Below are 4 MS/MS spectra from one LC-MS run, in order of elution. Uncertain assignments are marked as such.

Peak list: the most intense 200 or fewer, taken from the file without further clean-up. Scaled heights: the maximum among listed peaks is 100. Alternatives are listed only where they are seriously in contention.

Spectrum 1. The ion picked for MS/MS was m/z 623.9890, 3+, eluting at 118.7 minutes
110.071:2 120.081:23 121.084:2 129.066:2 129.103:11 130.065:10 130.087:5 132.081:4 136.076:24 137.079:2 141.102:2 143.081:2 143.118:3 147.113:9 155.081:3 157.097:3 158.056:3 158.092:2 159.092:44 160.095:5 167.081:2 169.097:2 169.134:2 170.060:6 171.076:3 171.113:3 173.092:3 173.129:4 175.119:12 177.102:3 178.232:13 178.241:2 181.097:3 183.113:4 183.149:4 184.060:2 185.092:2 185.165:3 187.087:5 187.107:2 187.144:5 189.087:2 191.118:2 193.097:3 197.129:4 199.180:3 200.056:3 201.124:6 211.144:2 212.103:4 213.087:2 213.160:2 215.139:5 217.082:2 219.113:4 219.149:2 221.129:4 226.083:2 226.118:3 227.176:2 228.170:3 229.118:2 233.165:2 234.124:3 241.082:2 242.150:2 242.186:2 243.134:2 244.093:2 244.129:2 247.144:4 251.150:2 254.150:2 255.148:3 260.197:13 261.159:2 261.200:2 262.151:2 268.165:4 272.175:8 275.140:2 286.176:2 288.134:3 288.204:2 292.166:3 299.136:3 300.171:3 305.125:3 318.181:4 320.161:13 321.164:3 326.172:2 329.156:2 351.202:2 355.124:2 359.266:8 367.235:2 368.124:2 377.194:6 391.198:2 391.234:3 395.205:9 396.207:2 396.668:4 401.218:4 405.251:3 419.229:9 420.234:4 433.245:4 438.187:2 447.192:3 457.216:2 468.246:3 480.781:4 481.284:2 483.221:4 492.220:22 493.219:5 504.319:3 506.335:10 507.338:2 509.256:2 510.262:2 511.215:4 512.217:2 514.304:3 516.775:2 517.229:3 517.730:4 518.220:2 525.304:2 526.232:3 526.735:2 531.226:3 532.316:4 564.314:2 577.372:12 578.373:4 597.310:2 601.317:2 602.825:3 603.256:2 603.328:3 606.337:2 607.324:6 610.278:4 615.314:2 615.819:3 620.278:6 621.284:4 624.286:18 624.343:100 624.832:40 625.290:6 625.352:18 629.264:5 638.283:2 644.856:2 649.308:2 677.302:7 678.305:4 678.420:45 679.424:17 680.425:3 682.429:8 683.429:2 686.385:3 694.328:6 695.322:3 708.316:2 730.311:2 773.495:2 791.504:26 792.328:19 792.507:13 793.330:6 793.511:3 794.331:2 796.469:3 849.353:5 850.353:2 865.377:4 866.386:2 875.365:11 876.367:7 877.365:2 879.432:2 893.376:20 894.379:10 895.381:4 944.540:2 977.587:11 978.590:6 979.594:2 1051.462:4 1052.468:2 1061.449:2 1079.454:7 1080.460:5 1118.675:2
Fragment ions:
* 147.113 = y1 +K
* 260.197 = y2 +L
* 359.266 = y3 +V
* 506.335 = y4 +F
* 577.372 = y5 +A
* 678.420 = y6 +T
* 791.504 = y7 +L
* 977.587 = y8 +W
* 377.194 = b3 +YGR
* 492.220 = b4 +N[Deamidated]
* 620.278 = b5 +Q
* 677.302 = b6 +G
* 792.328 = b7 +N[Deamidated]
* 396.668 = b7++
* 893.376 = b8 +T
* 447.192 = b8++
* 1079.454 = b9 +W
* 129.103 = y1-H2O
* 130.087 = y1-NH3
* 242.186 = y2-H2O
* 773.495 = y7-H2O
* 480.781 = y8-NH3++
* 603.256 = b5-NH3
* 875.365 = b8-H2O
* 438.187 = b8-H2O++
* 1061.449 = b9-H2O
* 531.226 = b9-H2O++
* 193.097 = a2
* 649.308 = a6
* 865.377 = a8
* 1051.462 = a9
* 155.081 = int(TA-H2O)
* 173.092 = int(TA)
* 185.165 = int(VL-CO)
* 187.144 = int(LT-CO)
* 189.087 = int(N[Deamidated]T-CO)
* 191.118 = int(AF-CO)
* 197.129 = int(LT-H2O)
* 213.160 = int(VL)
* 215.139 = int(LT)
* 217.082 = int(N[Deamidated]T)
* 219.113 = int(AF)
* 219.149 = int(FV-CO)
* 244.093 = int(N[Deamidated]Q)
* 247.144 = int(FV)
* 268.165 = int(LTA-H2O)
* 272.175 = int(WL-CO)
* 286.176 = int(LTA)
* 288.134 = int(TW)
* 300.171 = int(WL)
* 318.181 = int(AFV)
* 320.161 = int(TAF)
* 329.156 = int(GRN[Deamidated])
* 401.218 = int(TWL)
* 419.229 = int(TAFV)
* 433.245 = int(LTAF)
* 457.216 = int(GRN[Deamidated]Q)
* 120.081 = imm F
* 136.076 = imm Y
* 159.092 = imm W
* 121.084 = imm F 13C
* 137.079 = imm Y 13C
* 160.095 = imm W 13C
* 261.200 = y2 13C
* 321.164 = int(TAF) 13C
* 420.234 = int(TAFV) 13C
* 481.284 = y8-NH3++ 13C
* 493.219 = b4 13C
* 507.338 = y4 13C
* 578.373 = y5 13C
* 621.284 = b5 13C
* 678.305 = b6 13C
* 679.424 = y6 13C
* 680.425 = y6 13C2
* 792.507 = y7 13C
* 793.330 = b7 13C
* 793.511 = y7 13C2
* 794.331 = b7 13C2
* 866.386 = a8 13C
* 876.367 = b8-H2O 13C
* 877.365 = b8-H2O 13C2
* 894.379 = b8 13C
* 895.381 = b8 13C2
* 978.590 = y8 13C
* 979.594 = y8 13C2
* 1052.468 = a9 13C
* 1080.460 = b9 13C
ID: YGRN[Deamidated]QGN[Deamidated]TWLTAFVLK (0.95)
Matched intensity: 54%
Bonds covered: 13 of 15
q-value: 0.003
Measured neutral mass: 1868.945 Da

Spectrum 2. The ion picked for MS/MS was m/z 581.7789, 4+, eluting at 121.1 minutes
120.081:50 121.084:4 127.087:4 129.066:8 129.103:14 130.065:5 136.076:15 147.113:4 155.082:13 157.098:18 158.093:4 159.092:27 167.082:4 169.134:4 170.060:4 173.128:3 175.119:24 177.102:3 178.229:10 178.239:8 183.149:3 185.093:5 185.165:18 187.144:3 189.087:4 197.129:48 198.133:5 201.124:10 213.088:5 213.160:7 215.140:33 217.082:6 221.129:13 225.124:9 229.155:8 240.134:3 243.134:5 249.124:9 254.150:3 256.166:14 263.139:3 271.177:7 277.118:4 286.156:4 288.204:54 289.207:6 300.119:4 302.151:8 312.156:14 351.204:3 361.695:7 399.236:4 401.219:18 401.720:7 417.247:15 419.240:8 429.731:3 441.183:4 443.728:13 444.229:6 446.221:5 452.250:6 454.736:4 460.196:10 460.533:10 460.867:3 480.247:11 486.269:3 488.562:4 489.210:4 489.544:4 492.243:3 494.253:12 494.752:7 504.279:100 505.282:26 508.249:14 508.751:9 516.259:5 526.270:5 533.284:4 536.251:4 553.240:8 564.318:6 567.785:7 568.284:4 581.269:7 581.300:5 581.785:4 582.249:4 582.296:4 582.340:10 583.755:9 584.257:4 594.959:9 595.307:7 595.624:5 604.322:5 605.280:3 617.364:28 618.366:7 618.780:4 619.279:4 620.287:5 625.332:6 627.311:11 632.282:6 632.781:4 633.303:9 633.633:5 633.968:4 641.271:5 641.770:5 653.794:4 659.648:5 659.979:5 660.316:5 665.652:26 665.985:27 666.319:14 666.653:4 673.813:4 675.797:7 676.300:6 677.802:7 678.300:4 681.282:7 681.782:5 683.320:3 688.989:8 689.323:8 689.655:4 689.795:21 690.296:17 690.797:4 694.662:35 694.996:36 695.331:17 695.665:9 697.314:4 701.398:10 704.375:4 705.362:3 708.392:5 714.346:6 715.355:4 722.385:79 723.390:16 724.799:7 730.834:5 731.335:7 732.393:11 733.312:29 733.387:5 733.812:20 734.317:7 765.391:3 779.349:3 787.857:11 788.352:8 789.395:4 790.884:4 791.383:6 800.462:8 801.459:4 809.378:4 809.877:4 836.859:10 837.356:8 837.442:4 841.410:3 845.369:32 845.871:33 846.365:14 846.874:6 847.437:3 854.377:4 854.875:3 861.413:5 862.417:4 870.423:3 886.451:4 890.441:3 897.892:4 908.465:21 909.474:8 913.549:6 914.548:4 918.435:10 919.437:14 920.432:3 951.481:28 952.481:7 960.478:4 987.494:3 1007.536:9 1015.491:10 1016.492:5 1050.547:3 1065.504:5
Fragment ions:
* 175.119 = y1 +R
* 288.204 = y2 +L
* 417.247 = y3 +E
* 504.279 = y4 +S
* 617.364 = y5 +I
* 732.393 = y6 +D
* 960.478 = y8 +NN
* 677.802 = y11++ +D[Cation:Ca]LQ
* 790.884 = y13++ +LL
* 841.410 = y14++ +T
* 243.134 = b2 +EI
* 158.093 = y1-NH3
* 271.177 = y2-NH3
* 399.236 = y3-H2O
* 486.269 = y4-H2O
* 225.124 = b2-H2O
* 312.156 = b3-H2O
* 215.140 = a2
* 300.119 = int(SPD)
* 289.207 = y2 13C
* 505.282 = y4 13C
* 618.366 = y5 13C
* 678.300 = y11++ 13C
* 791.383 = y13++ 13C
ID: EISPDTTLLDLQNNDISELR + a calcium ion in place of two protons (+37.947 Da) (site open) (0.40) / other (0.60)
Measured neutral mass: 2323.086 Da

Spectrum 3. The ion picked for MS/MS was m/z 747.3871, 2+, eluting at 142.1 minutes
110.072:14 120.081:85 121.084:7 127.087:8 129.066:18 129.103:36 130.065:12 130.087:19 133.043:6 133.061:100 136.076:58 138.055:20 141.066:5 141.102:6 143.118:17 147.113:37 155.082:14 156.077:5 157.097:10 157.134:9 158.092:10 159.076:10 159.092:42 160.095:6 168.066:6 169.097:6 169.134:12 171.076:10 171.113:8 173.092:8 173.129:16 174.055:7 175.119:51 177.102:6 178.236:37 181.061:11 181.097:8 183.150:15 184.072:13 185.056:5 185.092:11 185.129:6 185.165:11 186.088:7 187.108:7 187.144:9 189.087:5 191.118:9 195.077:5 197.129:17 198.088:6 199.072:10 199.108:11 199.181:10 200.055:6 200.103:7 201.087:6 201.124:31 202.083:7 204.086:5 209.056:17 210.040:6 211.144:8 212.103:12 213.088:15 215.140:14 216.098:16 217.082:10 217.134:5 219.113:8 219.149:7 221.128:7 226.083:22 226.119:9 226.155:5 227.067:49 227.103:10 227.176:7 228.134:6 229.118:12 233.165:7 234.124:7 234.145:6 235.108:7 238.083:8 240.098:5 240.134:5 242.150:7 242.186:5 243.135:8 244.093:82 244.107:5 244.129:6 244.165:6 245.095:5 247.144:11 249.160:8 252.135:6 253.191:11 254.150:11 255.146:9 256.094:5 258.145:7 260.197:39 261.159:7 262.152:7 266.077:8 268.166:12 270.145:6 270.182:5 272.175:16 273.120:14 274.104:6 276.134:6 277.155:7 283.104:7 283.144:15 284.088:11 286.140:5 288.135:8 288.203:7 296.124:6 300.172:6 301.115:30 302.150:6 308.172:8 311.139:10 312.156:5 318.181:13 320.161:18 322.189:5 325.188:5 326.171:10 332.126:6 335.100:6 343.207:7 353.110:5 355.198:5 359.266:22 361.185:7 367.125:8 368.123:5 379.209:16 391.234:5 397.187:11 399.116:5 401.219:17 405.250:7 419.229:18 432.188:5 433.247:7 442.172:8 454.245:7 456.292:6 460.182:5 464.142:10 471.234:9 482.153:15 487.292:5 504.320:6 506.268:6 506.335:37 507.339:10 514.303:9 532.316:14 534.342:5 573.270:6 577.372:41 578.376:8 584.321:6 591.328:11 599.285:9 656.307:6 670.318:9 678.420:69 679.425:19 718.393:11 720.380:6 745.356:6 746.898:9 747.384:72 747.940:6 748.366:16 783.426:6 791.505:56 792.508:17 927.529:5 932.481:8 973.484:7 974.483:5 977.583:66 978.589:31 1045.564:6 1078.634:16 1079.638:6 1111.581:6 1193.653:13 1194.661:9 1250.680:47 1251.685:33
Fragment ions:
* 147.113 = y1 +K
* 260.197 = y2 +L
* 359.266 = y3 +V
* 506.335 = y4 +F
* 577.372 = y5 +A
* 678.420 = y6 +T
* 791.505 = y7 +L
* 977.583 = y8 +W
* 1078.634 = y9 +T
* 1193.653 = y10 +N[Deamidated]
* 1250.680 = y11 +G
* 244.093 = b2 +N[Deamidated]Q
* 301.115 = b3 +G
* 129.103 = y1-H2O
* 130.087 = y1-NH3
* 242.186 = y2-H2O
* 226.083 = b2-H2O
* 227.067 = b2-NH3
* 283.104 = b3-H2O
* 284.088 = b3-NH3
* 399.116 = b4-NH3
* 216.098 = a2
* 273.120 = a3
* 747.384 = prec++
* 155.082 = int(TA-H2O)
* 158.092 = int(QG-CO)
* 173.092 = int(TA)
* 186.088 = int(QG)
* 187.144 = int(LT-CO)
* 189.087 = int(N[Deamidated]T-CO)
* 191.118 = int(AF-CO)
* 197.129 = int(LT-H2O)
* 199.072 = int(N[Deamidated]T-H2O)
* 215.140 = int(LT)
* 217.082 = int(N[Deamidated]T)
* 219.113 = int(AF)
* 219.149 = int(FV-CO)
* 247.144 = int(FV)
* 256.094 = int(GN[Deamidated]T-H2O)
* 272.175 = int(WL-CO)
* 274.104 = int(GN[Deamidated]T)
* 288.135 = int(TW)
* 300.172 = int(WL)
* 302.150 = int(TAF-H2O)
* 318.181 = int(AFV)
* 320.161 = int(TAF)
* 401.219 = int(TWL)
* 419.229 = int(TAFV)
* 433.247 = int(LTAF)
* 460.182 = int(GN[Deamidated]TW)
* 120.081 = imm F
* 159.092 = imm W
* 121.084 = imm F 13C
* 160.095 = imm W 13C
* 507.339 = y4 13C
* 578.376 = y5 13C
* 679.425 = y6 13C
* 792.508 = y7 13C
* 978.589 = y8 13C
* 1079.638 = y9 13C
* 1194.661 = y10 13C
* 1251.685 = y11 13C
ID: N[Deamidated]QGN[Deamidated]TWLTAFVLK (0.75) / NQ[Deamidated]GN[Deamidated]TWLTAFVLK (0.25)
Localization is not certain.
Measured neutral mass: 1492.760 Da

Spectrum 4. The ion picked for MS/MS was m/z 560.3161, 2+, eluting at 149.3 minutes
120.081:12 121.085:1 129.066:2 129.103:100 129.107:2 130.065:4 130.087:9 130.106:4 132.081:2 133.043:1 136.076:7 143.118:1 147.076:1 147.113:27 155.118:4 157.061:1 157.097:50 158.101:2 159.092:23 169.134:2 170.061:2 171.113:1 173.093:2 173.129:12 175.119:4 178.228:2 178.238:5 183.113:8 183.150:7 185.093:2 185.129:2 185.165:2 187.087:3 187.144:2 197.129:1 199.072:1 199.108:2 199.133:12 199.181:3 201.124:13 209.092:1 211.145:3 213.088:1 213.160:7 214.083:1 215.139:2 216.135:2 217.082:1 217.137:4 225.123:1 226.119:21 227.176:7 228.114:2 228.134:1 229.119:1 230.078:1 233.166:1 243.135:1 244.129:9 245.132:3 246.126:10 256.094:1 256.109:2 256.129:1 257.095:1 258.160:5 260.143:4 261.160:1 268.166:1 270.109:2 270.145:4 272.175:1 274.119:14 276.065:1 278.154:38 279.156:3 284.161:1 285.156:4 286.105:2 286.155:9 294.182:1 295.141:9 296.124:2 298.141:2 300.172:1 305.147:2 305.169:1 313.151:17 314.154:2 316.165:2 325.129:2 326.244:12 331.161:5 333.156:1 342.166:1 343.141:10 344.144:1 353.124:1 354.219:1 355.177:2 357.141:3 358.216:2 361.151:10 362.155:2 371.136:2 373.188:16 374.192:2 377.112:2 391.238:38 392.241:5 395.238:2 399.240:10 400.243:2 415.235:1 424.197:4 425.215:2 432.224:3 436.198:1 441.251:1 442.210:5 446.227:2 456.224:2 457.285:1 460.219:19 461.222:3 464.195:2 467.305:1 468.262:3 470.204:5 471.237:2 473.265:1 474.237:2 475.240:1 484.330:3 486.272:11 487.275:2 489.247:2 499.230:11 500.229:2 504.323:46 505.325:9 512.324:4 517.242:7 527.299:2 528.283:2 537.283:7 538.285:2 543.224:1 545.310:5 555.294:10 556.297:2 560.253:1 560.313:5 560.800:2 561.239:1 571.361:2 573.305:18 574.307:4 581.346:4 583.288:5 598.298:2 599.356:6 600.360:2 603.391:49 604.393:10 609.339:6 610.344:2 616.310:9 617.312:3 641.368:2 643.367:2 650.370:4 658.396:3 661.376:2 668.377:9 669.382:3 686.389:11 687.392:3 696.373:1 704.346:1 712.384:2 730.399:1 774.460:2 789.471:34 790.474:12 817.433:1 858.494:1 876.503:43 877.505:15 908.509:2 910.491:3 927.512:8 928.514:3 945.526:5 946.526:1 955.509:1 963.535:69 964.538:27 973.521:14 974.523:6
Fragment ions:
* 147.113 = y1 +K
* 278.154 = y2 +M
* 391.238 = y3 +L
* 504.323 = y4 +L
* 603.391 = y5 +V
* 789.471 = y6 +W
* 395.238 = y6++
* 876.503 = y7 +S
* 963.535 = y8 +S
* 157.097 = b1 +[Carbamyl]-L
* 244.129 = b2 +S
* 331.161 = b3 +S
* 517.242 = b4 +W
* 616.310 = b5 +V
* 973.521 = b8 +LLM
* 130.087 = y1-NH3
* 260.143 = y2-H2O
* 858.494 = y7-H2O
* 945.526 = y8-H2O
* 473.265 = y8-H2O++
* 226.119 = b2-H2O
* 313.151 = b3-H2O
* 499.230 = b4-H2O
* 598.298 = b5-H2O
* 955.509 = b8-H2O
* 129.103 = a1
* 216.135 = a2
* 489.247 = a4
* 560.313 = prec++
* 185.165 = int(VL-CO)
* 199.181 = int(LL-CO)
* 213.160 = int(VL)
* 217.137 = int(LM-CO)
* 227.176 = int(LL)
* 245.132 = int(LM)
* 246.126 = int(SW-CO)
* 256.109 = int(SW-H2O)
* 258.160 = int(WV-CO)
* 274.119 = int(SW)
* 286.155 = int(WV)
* 326.244 = int(VLL)
* 343.141 = int(SSW-H2O)
* 355.177 = int(SWV-H2O)
* 358.216 = int(LLM)
* 361.151 = int(SSW)
* 373.188 = int(SWV)
* 399.240 = int(WVL)
* 457.285 = int(VLLM)
* 460.219 = int(SSWV)
* 486.272 = int(SWVL)
* 512.324 = int(WVLL)
* 159.092 = imm W
* 158.101 = b1 13C
* 279.156 = y2 13C
* 314.154 = b3-H2O 13C
* 344.144 = int(SSW-H2O) 13C
* 362.155 = int(SSW) 13C
* 374.192 = int(SWV) 13C
* 392.241 = y3 13C
* 400.243 = int(WVL) 13C
* 461.222 = int(SSWV) 13C
* 487.275 = int(SWVL) 13C
* 500.229 = b4-H2O 13C
* 505.325 = y4 13C
* 604.393 = y5 13C
* 617.312 = b5 13C
* 790.474 = y6 13C
* 877.505 = y7 13C
* 946.526 = y8-H2O 13C
* 964.538 = y8 13C
* 974.523 = b8 13C
ID: [Carbamyl]-LSSWVLLMK (0.90)
Matched intensity: 70%
Bonds covered: 8 of 8
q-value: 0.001
Protein: Alpha-1-antitrypsin (SERPINA1, P01009)
Residues: 259-267
Measured neutral mass: 1118.618 Da

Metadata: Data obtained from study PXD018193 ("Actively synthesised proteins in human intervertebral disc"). Sample species: Homo sapiens. The sample: material: nucleus pulposus; treatment: ex vivo explant culture with heavy arginine and lysine in hypoxia (1% oxygen); time: 7 days; medium: arginine- and lysine-free alpha-MEM with 10% dialysed FBS, Arg6 and Lys4. Digestion was done with trypsin. Fragmentation by HCD; spectra measured on Orbitrap Fusion Lumos.